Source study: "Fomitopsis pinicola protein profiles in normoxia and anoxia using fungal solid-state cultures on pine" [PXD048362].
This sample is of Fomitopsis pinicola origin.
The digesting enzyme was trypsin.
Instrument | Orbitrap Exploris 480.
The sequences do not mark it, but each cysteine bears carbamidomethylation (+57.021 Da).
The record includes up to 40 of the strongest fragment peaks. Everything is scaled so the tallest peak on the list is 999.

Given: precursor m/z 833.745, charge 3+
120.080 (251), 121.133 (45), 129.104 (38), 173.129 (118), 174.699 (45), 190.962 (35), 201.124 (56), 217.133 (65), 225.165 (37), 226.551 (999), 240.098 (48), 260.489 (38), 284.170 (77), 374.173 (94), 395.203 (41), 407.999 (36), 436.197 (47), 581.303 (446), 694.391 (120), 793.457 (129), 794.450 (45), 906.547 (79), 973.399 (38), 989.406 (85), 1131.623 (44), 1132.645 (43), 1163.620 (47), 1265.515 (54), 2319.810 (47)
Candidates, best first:
1. VTPFEWNDEAFEQLVIPAEHK	probable
Modifications: none
Elemental formula: C116H167N27O35
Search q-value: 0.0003
Protein match: Uncharacterized protein (FOMPIDRAFT_130886, S8DUT2)
Residues the ladder does not order: V1-T2, P3-F11, E12-Q13, P17-E19, H20-K21
Annotated peaks: 284.17 (y2); 581.30 (y5); 694.39 (y6); 793.46 (y7); 906.55 (y8); 1163.62 (y10); 201.12 (b2); 129.10 (y1-18); 395.20 (y3-18); 173.13 (a2); 374.17 (internal-PFE); 120.08 (imm(F))